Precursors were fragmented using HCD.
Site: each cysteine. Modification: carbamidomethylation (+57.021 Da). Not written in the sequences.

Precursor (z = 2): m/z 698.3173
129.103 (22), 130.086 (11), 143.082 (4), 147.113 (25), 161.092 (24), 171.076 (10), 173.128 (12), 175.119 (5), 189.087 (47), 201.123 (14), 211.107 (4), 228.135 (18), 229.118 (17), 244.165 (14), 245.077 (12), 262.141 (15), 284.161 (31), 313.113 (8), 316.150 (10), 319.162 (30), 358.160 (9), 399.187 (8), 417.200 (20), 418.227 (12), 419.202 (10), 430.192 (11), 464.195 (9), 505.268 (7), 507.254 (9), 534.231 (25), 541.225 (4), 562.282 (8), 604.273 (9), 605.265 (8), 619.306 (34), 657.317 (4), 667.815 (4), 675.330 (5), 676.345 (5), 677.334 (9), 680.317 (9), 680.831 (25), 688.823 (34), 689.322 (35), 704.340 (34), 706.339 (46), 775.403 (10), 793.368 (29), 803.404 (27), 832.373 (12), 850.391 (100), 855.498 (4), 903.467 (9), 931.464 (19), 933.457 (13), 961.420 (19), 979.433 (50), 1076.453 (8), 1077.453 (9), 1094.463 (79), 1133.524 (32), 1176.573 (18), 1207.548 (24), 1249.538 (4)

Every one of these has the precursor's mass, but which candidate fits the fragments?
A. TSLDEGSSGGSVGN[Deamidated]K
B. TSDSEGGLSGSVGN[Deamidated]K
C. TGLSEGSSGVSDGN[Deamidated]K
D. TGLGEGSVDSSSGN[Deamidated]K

It's A: TSLDEGSSGGSVGN[Deamidated]K.

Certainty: 99%
Fragment ions:
147.113	y1
262.141	y2
319.162	y3
418.227	y4
505.268	y5
562.282	y6
619.306	y7
706.339	y8
793.368	y9
850.391	y10
979.433	y11
1094.463	y12
1207.548	y13
604.273	y13(2+)
189.087	b2
417.200	b4
129.103	y1-H2O
130.086	y1-NH3
832.373	y10-H2O
961.420	y11-H2O
1076.453	y12-H2O
171.076	b2-H2O
284.161	b3-H2O
399.187	b4-H2O
161.092	a2
173.128	int. SL-CO
201.123	int. SL
229.118	int. LD
245.077	int. DE
316.150	int. SLD
358.160	int. LDE
1077.453	y12-H2O isotope